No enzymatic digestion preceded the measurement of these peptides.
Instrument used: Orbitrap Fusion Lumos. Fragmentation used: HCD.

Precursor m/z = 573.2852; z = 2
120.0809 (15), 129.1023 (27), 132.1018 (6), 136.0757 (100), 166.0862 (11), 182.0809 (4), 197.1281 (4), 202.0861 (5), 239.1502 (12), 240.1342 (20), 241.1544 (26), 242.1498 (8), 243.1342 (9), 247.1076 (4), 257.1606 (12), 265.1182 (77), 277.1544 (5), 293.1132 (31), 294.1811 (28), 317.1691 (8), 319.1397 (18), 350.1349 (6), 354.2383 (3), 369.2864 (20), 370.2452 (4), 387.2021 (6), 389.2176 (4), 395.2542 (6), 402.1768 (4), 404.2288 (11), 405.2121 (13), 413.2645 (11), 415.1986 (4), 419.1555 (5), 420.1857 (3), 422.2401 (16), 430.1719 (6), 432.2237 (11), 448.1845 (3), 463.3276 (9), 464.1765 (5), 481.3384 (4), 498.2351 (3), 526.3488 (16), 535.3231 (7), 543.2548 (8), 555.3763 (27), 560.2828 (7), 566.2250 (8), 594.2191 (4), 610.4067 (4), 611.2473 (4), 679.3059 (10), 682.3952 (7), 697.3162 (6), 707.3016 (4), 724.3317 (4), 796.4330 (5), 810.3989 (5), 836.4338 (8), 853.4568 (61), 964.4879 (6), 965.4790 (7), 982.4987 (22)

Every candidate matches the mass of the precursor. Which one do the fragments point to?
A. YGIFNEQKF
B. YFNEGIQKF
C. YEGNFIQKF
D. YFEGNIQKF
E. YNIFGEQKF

C

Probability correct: 99%
Identified fragments: 120.0809 imm(F); 136.0757 imm(Y); 166.0862 y(1); 242.1498 int. IQ; 257.1606 int. QK; 265.1182 a(2); 277.1544 y(2)-NH3; 293.1132 b(2); 294.1811 y(2); 319.1397 int. GNF; 350.1349 b(3); 370.2452 int. IQK; 389.2176 int. FIQ; 404.2288 y(3)-H2O; 405.2121 y(3)-NH3; 422.2401 y(3); 432.2237 int. GNFI; 448.1845 int. EGNF; 464.1765 b(4); 535.3231 y(4); 594.2191 b(5)-NH3; 611.2473 b(5); 682.3952 y(5); 707.3016 b(6)-NH3; 724.3317 b(6); 796.4330 y(6); 836.4338 y(7)-NH3; 853.4568 y(7); 964.4879 y(8)-H2O; 965.4790 y(8)-NH3; 982.4987 y(8)